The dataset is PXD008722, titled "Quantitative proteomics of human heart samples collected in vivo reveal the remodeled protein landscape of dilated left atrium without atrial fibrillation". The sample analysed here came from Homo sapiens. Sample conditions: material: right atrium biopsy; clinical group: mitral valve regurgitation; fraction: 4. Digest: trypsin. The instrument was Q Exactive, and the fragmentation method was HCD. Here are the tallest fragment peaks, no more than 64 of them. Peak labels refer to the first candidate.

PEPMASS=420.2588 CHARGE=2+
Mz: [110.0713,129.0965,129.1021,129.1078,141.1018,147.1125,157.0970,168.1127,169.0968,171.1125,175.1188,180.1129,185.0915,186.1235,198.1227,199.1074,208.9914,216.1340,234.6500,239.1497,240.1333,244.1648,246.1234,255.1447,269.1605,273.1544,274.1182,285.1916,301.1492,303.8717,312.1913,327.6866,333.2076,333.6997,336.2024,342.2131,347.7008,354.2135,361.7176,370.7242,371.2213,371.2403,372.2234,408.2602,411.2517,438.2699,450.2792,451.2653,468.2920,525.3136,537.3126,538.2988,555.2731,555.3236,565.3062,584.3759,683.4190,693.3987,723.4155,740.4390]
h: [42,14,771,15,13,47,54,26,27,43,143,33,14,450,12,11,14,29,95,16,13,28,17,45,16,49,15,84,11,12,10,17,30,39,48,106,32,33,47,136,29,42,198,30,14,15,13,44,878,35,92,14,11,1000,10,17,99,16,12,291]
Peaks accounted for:
175.1188  y1
371.2403  y3
468.2920  y4
234.6500  y4++
555.3236  y5
683.4190  y6
342.2131  y6++
740.4390  y7
370.7242  y7++
157.0970  b2
285.1916  b3
372.2234  b4
450.2792  y4-H2O
537.3126  y5-H2O
538.2988  y5-NH3
269.1605  y5-H2O++
333.6997  y6-NH3++
723.4155  y7-NH3
361.7176  y7-H2O++
354.2135  b4-H2O
451.2653  b5-H2O
129.1021  a2
411.2517  prec-H2O++
185.0915  internal-SP
186.1235  internal-GK
198.1227  internal-KS-H2O
216.1340  internal-KS
255.1447  internal-GKS-H2O
273.1544  internal-GKS
Proposed sequence: VGKSPPVR [high, 99%]
Mass error: +0.7 ppm
Explained intensity: 87%
From protein: Versican core protein (VCAN, P13611)
Position in protein: 26-33
Species: Homo sapiens